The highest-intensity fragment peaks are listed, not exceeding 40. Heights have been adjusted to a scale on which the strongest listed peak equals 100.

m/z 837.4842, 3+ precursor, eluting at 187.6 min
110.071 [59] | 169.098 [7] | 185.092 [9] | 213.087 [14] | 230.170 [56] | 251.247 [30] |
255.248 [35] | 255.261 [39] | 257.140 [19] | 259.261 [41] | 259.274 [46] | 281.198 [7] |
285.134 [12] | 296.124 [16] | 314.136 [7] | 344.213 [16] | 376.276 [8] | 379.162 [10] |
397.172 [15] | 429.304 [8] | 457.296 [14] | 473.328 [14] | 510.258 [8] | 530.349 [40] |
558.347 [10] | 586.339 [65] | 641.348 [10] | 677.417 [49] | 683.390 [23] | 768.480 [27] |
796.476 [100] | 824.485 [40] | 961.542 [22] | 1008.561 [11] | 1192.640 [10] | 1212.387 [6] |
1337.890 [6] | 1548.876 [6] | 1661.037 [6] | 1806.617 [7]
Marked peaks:
mz,ion
110.071,imm H
185.092,int(PD-CO)
213.087,int(PD)
230.170,whole tag
257.140,int(HF-CO)
285.134,int(HF)
296.124,int(PDT-H2O)
314.136,int(PDT)
344.213,b1
376.276,y1
429.304,a2
457.296,b2
473.328,y2
530.349,y3
558.347,a3
586.339,b3
641.348,int(PDTTLL)
677.417,y4
683.390,b4
768.480,a5
796.476,b5
824.485,y5
961.542,y6
1008.561,b7
1192.640,b9-H2O
Possible identities:
#1 [TMT6plex]-NLEPIPDTTLLIHFFGPK[TMT6plex] [0.99]
Modifications: a TMT 6/10/11-plex tag on the N-terminus and a TMT 6/10/11-plex tag on K18
Intensity explained: 71%
Cleavages seen: 12 of 17
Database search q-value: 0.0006
Order not shown by the fragments: P6-D7, T8-I12

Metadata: Material from Mytilus galloprovincialis was analysed. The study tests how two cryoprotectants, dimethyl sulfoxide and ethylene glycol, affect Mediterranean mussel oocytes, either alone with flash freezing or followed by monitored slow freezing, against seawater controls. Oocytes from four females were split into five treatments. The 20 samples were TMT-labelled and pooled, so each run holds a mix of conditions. Sample conditions: material: oocytes; multiplexed conditions: seawater control, DMSO 1.5 M, ethylene glycol 1.5 M, each cryoprotectant with flash freezing or monitored slow freezing; fraction: 8. The digestion used trypsin. The data come from LTQ Orbitrap Elite.